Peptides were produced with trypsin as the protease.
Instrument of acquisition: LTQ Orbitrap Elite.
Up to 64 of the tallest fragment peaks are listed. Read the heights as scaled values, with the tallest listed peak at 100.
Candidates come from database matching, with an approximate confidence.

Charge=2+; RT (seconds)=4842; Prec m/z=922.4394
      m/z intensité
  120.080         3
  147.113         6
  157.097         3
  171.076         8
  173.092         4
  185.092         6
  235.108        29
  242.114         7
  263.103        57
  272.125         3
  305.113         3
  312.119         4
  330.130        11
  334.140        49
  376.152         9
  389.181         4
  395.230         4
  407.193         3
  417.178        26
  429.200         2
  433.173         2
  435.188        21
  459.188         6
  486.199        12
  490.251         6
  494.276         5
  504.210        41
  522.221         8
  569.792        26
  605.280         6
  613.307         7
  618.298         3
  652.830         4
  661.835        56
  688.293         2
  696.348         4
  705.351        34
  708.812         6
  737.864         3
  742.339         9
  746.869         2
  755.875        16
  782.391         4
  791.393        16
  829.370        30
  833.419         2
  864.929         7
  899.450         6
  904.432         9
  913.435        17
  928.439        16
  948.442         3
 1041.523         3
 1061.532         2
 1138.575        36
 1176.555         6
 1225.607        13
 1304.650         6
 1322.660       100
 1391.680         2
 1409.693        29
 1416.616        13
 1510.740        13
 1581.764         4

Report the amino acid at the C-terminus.
Residue: lysine (K).

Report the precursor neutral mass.
The value is 1842.864 Da, the product of (m/z − 1.00728) and 2.

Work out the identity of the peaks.
147.113 y1
490.251 y4
605.280 y5
742.339 y6
829.370 y7
928.439 y8
1041.523 y9
1138.575 y10
569.792 y10 2+
1225.607 y11
613.307 y11 2+
1322.660 y12
661.835 y12 2+
1409.693 y13
705.351 y13 2+
1510.740 y14
755.875 y14 2+
791.393 y15 2+
864.929 y16 2+
263.103 b2
334.140 b3
435.188 b4
522.221 b5
1304.650 y12-H2O
652.830 y12-H2O 2+
1391.680 y13-H2O
696.348 y13-H2O 2+
746.869 y14-H2O 2+
782.391 y15-H2O 2+
417.178 b4-H2O
504.210 b5-H2O
688.293 b7-H2O
235.108 a2
407.193 a4
913.435 precursor-H2O 2+
157.097 internal SP-CO
173.092 internal AT
185.092 internal SP
272.125 internal SPS
395.230 internal PSPI
120.080 immonium F

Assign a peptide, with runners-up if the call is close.
DFATSPSPIVSHDDLDK, very strong, 99%

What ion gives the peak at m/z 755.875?
You are looking at y14 2+ at m/z 755.875, which corresponds to the last 14 residues (TSPSPIVSHDDLDK), charge 2+.

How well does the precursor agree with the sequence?
Calculated m/z: 922.4391; error: +0.4 ppm.